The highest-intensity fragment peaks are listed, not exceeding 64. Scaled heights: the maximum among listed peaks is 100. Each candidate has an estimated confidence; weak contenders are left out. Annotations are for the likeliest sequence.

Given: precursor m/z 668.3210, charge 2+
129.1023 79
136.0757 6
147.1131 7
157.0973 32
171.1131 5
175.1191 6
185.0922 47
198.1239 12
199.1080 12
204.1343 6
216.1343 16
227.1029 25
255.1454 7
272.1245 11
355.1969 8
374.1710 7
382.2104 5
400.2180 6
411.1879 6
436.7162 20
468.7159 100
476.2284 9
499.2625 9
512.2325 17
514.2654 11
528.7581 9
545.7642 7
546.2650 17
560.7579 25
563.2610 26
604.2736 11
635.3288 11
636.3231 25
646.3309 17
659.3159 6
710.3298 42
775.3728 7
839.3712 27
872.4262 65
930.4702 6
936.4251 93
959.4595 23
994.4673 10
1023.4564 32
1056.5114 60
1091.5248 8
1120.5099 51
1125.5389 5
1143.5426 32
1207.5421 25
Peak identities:
157.10,internal SP-CO
175.12,y1
185.09,internal SP
198.12,b2-H2O
199.11,b2-NH3
216.13,b2
227.10,internal PE
255.15,y2-NH3
272.12,internal SPS
374.17,internal PEF
382.21,b4-H2O
400.22,b4
411.19,y7-H2O(2+)
436.72,y8-CH4SO(2+)
468.72,y8(2+)
476.23,y4
499.26,y5-CH4SO
512.23,y9(2+)
528.76,y10-CH4SO(2+)
560.76,y10(2+)
563.26,y5
604.27,y11(2+)
636.32,p-CH4SO(2+)
646.33,y6-CH4SO
659.32,p-H2O(2+)
710.33,y6
775.37,y7-CH4SO
839.37,y7
872.43,y8-CH4SO
936.43,y8
959.46,y9-CH4SO
1023.46,y9
1056.51,y10-CH4SO
1120.51,y10
1143.54,y11-CH4SO
1207.54,y11
Putative peptide: KSPSPEFSGM(+15.99)PR 0.99
Precursor error: -1.1 ppm | Bond coverage: 9 of 11 | Order not fixed by the main ion series: G9-P11

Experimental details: The sample was sourced from Homo sapiens. The sample: clinical group: histologically normal; time: fetal; material: gut; extract: basic reversed-phase peptide fractionation; method: basic reversed-phase fractionation, LTQ Orbitrap Elite; fraction: 14. Protease for the digest: trypsin. Fragmentation was done with HCD.